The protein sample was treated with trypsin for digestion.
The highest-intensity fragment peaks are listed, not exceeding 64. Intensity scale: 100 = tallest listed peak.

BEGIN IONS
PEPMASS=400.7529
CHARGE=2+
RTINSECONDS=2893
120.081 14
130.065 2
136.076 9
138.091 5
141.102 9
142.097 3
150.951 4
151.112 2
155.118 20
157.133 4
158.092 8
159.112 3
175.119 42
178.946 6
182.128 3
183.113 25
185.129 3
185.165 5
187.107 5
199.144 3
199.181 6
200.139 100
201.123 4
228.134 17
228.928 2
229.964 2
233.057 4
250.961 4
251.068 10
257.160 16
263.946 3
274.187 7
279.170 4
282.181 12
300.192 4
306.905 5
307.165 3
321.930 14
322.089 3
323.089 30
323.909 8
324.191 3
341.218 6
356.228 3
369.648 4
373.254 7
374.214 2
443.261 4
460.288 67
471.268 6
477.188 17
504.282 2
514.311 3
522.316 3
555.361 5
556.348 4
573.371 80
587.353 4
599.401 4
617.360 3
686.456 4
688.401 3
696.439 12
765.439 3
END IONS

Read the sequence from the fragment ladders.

The precursor ion at m/z 400.7529 carries charge 2+, so its neutral mass is 799.491 Da.

y series, reading in from the C-terminus, initial value water plus a proton (19.018):
y1 175.119: +156.101 = R
y2 274.187: +99.068 = V
y3 373.254: +99.067 = V
y4 460.288: +87.034 = S
y5 573.371: +113.083 = L/I
y6 686.456: +113.085 = L/I
Last y -> MH+ (whole peptide): 114.04 = N

Take a proton (1.007) as the start and read the b series from the N-terminus:
b2 228.134: +227.127 = a gap, perhaps A + R, or L/I + N, or Q + V
b3 341.218: +113.084 = L/I

It matches NLISVVR, which is 799.492 Da by calculation. Telling L from I takes more than these masses.

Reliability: confident, 99%
Assignments:
158.092  y1-17
159.112  internal-SV-28
175.119  y1
183.113  internal-IS-18
187.107  internal-SV
199.144  internal-VV
200.139  a2
201.123  internal-IS
228.134  b2
257.160  y2-17
274.187  y2
282.181  internal-ISV-18
300.192  internal-ISV
324.191  b3-17
341.218  b3
356.228  y3-17
373.254  y3
443.261  y4-17
460.288  y4
555.361  y5-18
556.348  y5-17
573.371  y5
686.456  y6